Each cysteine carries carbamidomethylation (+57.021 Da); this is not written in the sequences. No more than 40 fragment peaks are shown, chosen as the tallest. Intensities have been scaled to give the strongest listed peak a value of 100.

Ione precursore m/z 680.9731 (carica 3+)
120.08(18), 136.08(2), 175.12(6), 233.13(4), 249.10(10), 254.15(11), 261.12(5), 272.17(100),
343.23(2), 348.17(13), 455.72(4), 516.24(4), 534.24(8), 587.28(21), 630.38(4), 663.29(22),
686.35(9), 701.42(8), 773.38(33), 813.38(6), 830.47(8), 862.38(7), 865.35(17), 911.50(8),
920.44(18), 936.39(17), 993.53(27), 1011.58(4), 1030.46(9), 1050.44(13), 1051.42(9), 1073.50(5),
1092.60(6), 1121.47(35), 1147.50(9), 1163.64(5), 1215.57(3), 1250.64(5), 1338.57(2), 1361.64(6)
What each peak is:
272.17  y2
1121.47  b10
773.38  y7
663.29  b5
587.28  y5
120.08  imm. F
920.44  y8
865.35  b7
936.39  b8
348.17  b3
1050.44  b9
249.10  b2
686.35  y6
534.24  b4
175.12  y1
516.24  y4
Ranking:
- (-17.03)-QHVWESDANAFSVAEDPR - 99%
Modifications: cyclisation to pyroglutamate on the N-terminus
Elemental formula: C89H125N25O31
Precursor mass error: +0.1 ppm
Explained intensity: 68%
Cleavages seen: 14 of 17
Protein: Endoplasmin (LOC113506484, A0A7E5WWA9)
Residues: 225-242
Protein's organism: Trichoplusia ni
Stretches of unproven order: Q1-H2, S6-D7, E15-D16

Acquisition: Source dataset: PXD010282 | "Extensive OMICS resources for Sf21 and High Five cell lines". Species listed for the study: Spodoptera frugiperda and Trichoplusia ni. The sample: strain: High Five; material: cells; extract: tryptic peptides, high pH reversed-phase prefractionated; method: MaxQuant Andromeda peak list, HCD FTMS. Protease for the digest: trypsin. Charge deconvolution was applied to those fragments whose charge was readable.